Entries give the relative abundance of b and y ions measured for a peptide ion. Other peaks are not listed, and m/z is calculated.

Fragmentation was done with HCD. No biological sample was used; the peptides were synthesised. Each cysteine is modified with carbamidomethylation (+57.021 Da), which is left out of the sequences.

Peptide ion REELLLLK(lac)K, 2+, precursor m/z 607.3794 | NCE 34
147.1128 | 43.8 = y1
286.1510 | 1.1 = b2
321.1845 | 1.6 = b5²⁺
347.2289 | 69.7 = y2
377.7265 | 1.7 = b6²⁺
415.1936 | 6.5 = b3
460.3130 | 14.0 = y3
528.2776 | 9.5 = b4
573.3970 | 6.3 = y4
641.3617 | 36.4 = b5
686.4811 | 1.8 = y5
754.4457 | 75.1 = b6
799.5651 | 1.2 = y6
867.5298 | 100.0 = b7
928.6077 | 1.2 = y7
1057.6504 | 1.6 = y8
1067.6459 | 38.6 = b8

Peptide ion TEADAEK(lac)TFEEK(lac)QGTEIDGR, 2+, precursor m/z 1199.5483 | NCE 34
175.1190 | 44.9 = y1
231.0975 | 53.0 = b2
232.1404 | 100.0 = y2
347.1674 | 33.7 = y3
460.2514 | 19.1 = y4
617.2413 | 20.7 = b6
747.3632 | 27.0 = y7
875.4218 | 25.2 = y8
1204.5804 | 28.5 = y10
1480.6914 | 50.4 = y12

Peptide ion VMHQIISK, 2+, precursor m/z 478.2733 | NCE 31
147.1128 | 31.8 = y1
231.1162 | 8.1 = b2
234.1448 | 41.3 = y2
248.6205 | 0.8 = b4²⁺
305.1625 | 2.8 = b5²⁺
347.2289 | 10.6 = y3
363.2189 | 100.0 = y6²⁺
368.1751 | 12.9 = b3
405.2206 | 2.0 = b7²⁺
428.7391 | 46.0 = y7²⁺
460.3130 | 22.5 = y4
496.2337 | 19.8 = b4
588.3715 | 20.5 = y5
609.3177 | 20.6 = b5
722.4018 | 6.5 = b6
725.4304 | 49.3 = y6
809.4338 | 2.3 = b7
856.4709 | 10.6 = y7

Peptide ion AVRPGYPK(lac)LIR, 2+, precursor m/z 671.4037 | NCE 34
171.1128 | 13.4 = b2
175.1190 | 50.6 = y1
288.2030 | 10.4 = y2
327.2139 | 44.0 = b3
401.2871 | 2.1 = y3
471.2638 | 10.5 = b8²⁺
508.3004 | 10.6 = y8²⁺
586.3510 | 5.7 = y9²⁺
644.3515 | 13.7 = b6
698.4559 | 15.3 = y5
941.5203 | 16.8 = b8
1015.5935 | 100.0 = y8
1054.6044 | 17.6 = b9
1167.6885 | 15.8 = b10

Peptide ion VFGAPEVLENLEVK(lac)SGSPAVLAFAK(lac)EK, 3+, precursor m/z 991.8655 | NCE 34
147.1128 | 10.0 = y1
247.1441 | 34.4 = b2
276.1554 | 13.0 = y2
304.1656 | 83.6 = b3
375.2027 | 21.9 = b4
476.2715 | 47.1 = y3
547.3086 | 54.7 = y4
573.3319 | 8.8 = y10²⁺
601.2980 | 15.6 = b6
694.3770 | 47.1 = y5
700.3665 | 26.0 = b7
765.4141 | 60.8 = y6
813.4505 | 13.1 = b8
878.4982 | 72.4 = y7
942.4931 | 11.8 = b9
977.5666 | 30.6 = y8
1048.6038 | 8.8 = y9
1056.5360 | 16.4 = b10
1145.6565 | 100.0 = y10
1169.6201 | 20.1 = b11
1232.6885 | 15.5 = y11
1289.7100 | 37.6 = y12
1298.6627 | 18.3 = b12
1376.7421 | 53.6 = y13
1397.7311 | 8.8 = b13
1576.8582 | 11.7 = y14

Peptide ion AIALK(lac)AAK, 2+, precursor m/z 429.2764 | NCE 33
147.1128 | 38.4 = y1
185.1284 | 36.0 = b2
218.1499 | 9.5 = y2
256.1656 | 5.2 = b3
289.1870 | 20.6 = y3
301.6972 | 2.9 = y5²⁺
489.3031 | 34.1 = y4
602.3872 | 21.3 = y5
673.4243 | 100.0 = y6
786.5084 | 2.8 = y7

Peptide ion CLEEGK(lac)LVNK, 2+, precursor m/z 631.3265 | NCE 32
147.1128 | 49.7 = y1
261.1557 | 71.0 = y2
360.2242 | 35.5 = y3
365.7265 | 14.8 = y6²⁺
473.3082 | 41.1 = y4
589.2286 | 7.8 = b5
730.4457 | 43.7 = y6
859.4883 | 68.8 = y7
988.5309 | 100.0 = y8
1101.6150 | 9.4 = y9

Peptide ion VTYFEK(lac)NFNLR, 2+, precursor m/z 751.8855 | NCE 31
175.1190 | 47.8 = y1
201.1234 | 43.2 = b2
288.2030 | 27.7 = y2
364.1867 | 11.3 = b3
402.2459 | 22.0 = y3
432.2403 | 7.8 = y6²⁺
477.7320 | 3.3 = b7²⁺
549.3143 | 21.7 = y4
570.2958 | 18.6 = y8²⁺
608.2877 | 1.0 = b9²⁺
640.2977 | 10.9 = b5
651.8275 | 4.0 = y9²⁺
663.3573 | 100.0 = y5
863.4734 | 45.0 = y6
992.5160 | 61.9 = y7
1139.5844 | 70.5 = y8
1215.5681 | 2.2 = b9
1302.6477 | 42.2 = y9
1403.6954 | 0.9 = y10

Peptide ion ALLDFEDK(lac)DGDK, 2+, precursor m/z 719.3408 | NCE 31
147.1128 | 8.1 = y1
185.1284 | 100.0 = b2
262.1397 | 5.6 = y2
298.2125 | 8.8 = b3
319.1612 | 19.4 = y3
375.1692 | 0.5 = y6²⁺
413.2395 | 9.0 = b4
434.1881 | 18.6 = y4
513.2247 | 7.9 = y8²⁺
560.3079 | 1.1 = b5
570.7382 | 0.1 = y9²⁺
627.2802 | 2.0 = y10²⁺
634.3043 | 25.4 = y5
689.3505 | 1.4 = b6
749.3312 | 36.0 = y6
804.3774 | 0.3 = b7
878.3738 | 35.9 = y7
1004.4935 | 0.4 = b8
1025.4421 | 44.7 = y8
1140.4691 | 72.7 = y9
1253.5532 | 35.4 = y10
1291.5688 | 0.1 = b11
1366.6372 | 0.5 = y11

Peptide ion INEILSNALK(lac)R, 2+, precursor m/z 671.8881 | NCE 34
175.1190 | 25.1 = y1
228.1343 | 38.1 = b2
357.1768 | 64.0 = b3
375.2350 | 6.4 = y2
470.2609 | 9.8 = b4
488.3191 | 8.6 = y3
559.3562 | 9.6 = y4
583.3450 | 1.4 = b5
670.3770 | 3.5 = b6
673.3992 | 21.7 = y5
760.4312 | 79.1 = y6
873.5153 | 100.0 = y7
986.5993 | 37.8 = y8
1115.6418 | 36.7 = y9
1229.6848 | 11.0 = y10

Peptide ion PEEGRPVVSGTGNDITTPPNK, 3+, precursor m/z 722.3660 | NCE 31
131.0815 | 2.0 = y2²⁺
147.1128 | 7.4 = y1
227.1026 | 21.5 = b2
228.1343 | 1.8 = y4²⁺
261.1557 | 5.5 = y2
329.1819 | 1.1 = y6²⁺
333.6639 | 0.8 = b6²⁺
356.1452 | 7.2 = b3
358.2085 | 9.7 = y3
383.1981 | 15.7 = b7²⁺
413.1667 | 0.4 = b4
432.7323 | 6.9 = b8²⁺
455.2613 | 100.0 = y4
476.2484 | 7.1 = b9²⁺
504.7591 | 11.7 = b10²⁺
528.7697 | 1.1 = y10²⁺
555.2829 | 9.4 = b11²⁺
556.3090 | 14.2 = y5
569.2678 | 5.6 = b5
579.2935 | 1.1 = y11²⁺
583.7936 | 2.8 = b12²⁺
607.8042 | 1.5 = y12²⁺
640.8151 | 1.3 = b13²⁺
651.3203 | 4.2 = y13²⁺
657.3566 | 24.9 = y6
698.3286 | 39.7 = b14²⁺
700.8544 | 4.9 = y14²⁺
754.8706 | 2.8 = b15²⁺
765.3890 | 13.3 = b7
770.4407 | 16.1 = y7
805.3945 | 3.9 = b16²⁺
864.4574 | 12.8 = b8
885.4677 | 6.7 = y8
904.4447 | 1.0 = b18²⁺
905.4763 | 8.0 = y18²⁺
951.4894 | 4.3 = b9
952.9711 | 1.4 = b19²⁺
969.9976 | 15.5 = y19²⁺
999.5106 | 2.3 = y9
1008.5109 | 5.6 = b10
1034.5189 | 7.7 = y20²⁺
1056.5320 | 9.8 = y10
1109.5586 | 4.5 = b11
1157.5797 | 1.0 = y11
1166.5801 | 2.5 = b12
1280.6229 | 0.8 = b13
1301.6332 | 3.8 = y13
1395.6499 | 1.2 = b14
1400.7015 | 0.4 = y14
1596.8228 | 0.1 = y16
1710.8293 | 0.2 = b17

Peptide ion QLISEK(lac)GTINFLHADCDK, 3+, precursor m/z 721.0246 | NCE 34
147.1128 | 100.0 = y1
242.1499 | 62.8 = b2
355.2340 | 33.1 = b3
903.9200 | 83.3 = y15²⁺